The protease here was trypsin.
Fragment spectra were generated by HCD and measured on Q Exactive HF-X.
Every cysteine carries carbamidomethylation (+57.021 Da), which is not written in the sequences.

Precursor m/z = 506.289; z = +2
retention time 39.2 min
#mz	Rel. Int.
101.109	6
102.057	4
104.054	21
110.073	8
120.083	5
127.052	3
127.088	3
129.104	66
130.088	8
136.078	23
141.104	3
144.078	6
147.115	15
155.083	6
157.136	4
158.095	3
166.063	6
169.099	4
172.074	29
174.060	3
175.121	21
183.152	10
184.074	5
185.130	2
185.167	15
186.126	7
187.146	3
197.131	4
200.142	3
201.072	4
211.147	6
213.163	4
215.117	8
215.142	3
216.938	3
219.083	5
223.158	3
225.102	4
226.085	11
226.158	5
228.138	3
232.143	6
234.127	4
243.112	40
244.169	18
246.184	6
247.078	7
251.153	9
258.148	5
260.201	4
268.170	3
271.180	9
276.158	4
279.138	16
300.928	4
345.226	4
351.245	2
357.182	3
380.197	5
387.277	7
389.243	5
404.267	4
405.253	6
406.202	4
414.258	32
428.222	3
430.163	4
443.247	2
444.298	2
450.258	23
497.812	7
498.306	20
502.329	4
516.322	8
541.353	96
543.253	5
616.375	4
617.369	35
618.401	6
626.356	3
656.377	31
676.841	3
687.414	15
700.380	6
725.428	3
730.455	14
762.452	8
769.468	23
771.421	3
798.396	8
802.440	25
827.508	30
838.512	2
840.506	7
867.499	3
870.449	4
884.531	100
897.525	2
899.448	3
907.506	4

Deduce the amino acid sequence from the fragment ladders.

Converting the precursor at m/z 506.289 (2+) to neutral mass gives 1010.563 Da.

Reading the y ions from the C-terminus, with water plus a proton (19.018) as the start:
y1 175.121: +156.103 = R
y2 232.143: +57.022 = G
y3 345.226: +113.083 = L/I
y4 444.298: +99.072 = V
y5 541.353: +97.055 = P
y6 656.377: +115.024 = D
y7 769.468: +113.091 = L/I
y8 840.506: +71.038 = A
y9 897.525: +57.019 = G
Subtracting the last y ion from MH+: 114.05 = N

b-ion series, N-terminus onward, starting at 1.007 (a proton):
b2 172.074: +171.067 = a gap that could be G + N
b3 243.112: +71.038 = A

Result: NGAIDPVIGR, 1010.551 Da (calculated). These steps cannot tell L from I.

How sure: 99%
Annotated peaks: y1 = 175.121; y2 = 232.143; y3 = 345.226; y4 = 444.298; y5 = 541.353; y5++ = 271.180; y6 = 656.377; y7 = 769.468; y8 = 840.506; y9 = 897.525; b2 = 172.074; b3 = 243.112; y1-NH3 = 158.095; b3-H2O = 225.102; b3-NH3 = 226.085; a2 = 144.078; a3 = 215.117; internal GAID = 357.182
Probable second peptide in the scan: KGPLTEVLR, charge 2, m/z 506.82; its peaks: b2 = 186.126; y3 = 387.277; y4 = 516.322; y5 = 617.369; b6 = 626.356; b7 = 725.428; y6 = 730.455; y7 = 827.508; b8 = 838.512; y8 = 884.531